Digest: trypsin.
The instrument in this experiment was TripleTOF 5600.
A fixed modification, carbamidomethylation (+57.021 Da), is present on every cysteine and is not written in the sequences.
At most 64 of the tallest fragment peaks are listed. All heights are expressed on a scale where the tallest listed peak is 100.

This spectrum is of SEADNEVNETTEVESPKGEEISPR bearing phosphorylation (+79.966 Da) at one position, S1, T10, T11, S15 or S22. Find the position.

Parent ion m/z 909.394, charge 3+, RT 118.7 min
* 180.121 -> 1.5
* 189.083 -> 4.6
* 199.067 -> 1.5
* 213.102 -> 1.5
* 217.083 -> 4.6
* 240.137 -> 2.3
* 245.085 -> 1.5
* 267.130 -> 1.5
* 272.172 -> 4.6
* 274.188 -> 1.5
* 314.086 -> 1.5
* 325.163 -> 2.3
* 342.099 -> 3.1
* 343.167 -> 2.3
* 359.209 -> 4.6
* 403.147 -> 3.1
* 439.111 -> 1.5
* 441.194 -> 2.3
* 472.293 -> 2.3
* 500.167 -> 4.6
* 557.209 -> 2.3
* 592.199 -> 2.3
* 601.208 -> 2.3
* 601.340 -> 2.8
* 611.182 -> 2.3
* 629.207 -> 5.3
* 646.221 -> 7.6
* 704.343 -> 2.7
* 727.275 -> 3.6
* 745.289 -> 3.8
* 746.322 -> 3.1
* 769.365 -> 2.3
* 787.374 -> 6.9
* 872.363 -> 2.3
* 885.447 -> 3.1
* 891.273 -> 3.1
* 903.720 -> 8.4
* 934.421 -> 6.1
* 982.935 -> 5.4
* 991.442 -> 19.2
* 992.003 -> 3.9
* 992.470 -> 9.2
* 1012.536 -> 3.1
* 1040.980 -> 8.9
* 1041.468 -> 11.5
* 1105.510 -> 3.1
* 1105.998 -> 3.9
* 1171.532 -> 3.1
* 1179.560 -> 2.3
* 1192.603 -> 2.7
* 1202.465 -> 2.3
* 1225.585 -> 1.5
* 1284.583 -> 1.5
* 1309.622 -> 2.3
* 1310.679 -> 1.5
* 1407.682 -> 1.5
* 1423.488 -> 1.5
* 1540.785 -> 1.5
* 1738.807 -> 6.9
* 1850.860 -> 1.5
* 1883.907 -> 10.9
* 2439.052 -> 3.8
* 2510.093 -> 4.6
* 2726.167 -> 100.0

S15 is the site: SEADNEVNETTEVES[+79.9663]PKGEEISPR. There is a fit between y12^2 at 704.343 and y10 at 1179.560 and S15, and none between y12^2 at 704.343 and y10 at 1179.560 and T11. The evidence from y12^2 at 704.343 and y10 at 1179.560 fits S15 and not T10. Looking at y3 at 359.209, y5 at 601.340 and y9 at 1012.536, the match is with S15, not with S22.

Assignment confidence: 0.98
Peak labels: {"a2": 189.08, "b2": 217.08, "y2": 272.17, "y3": 359.21, "b4": 403.15, "y4": 472.29, "b5-17": 500.17, "y5": 601.34, "b6-17": 629.21, "b6": 646.22, "y12^2": 704.34, "b7-18": 727.28, "b7": 745.29, "y16-98^2": 885.45, "parent-17^3": 903.72, "y16^2": 934.42, "y17-17^2": 982.94, "y17^2": 991.44, "y18-98^2": 992.00, "y9": 1012.54, "y18^2": 1040.98, "y19^2": 1105.51, "y10": 1179.56, "y15": 1738.81, "y17-98": 1883.91, "y21": 2439.05, "y22": 2510.09, "parent": 2726.17}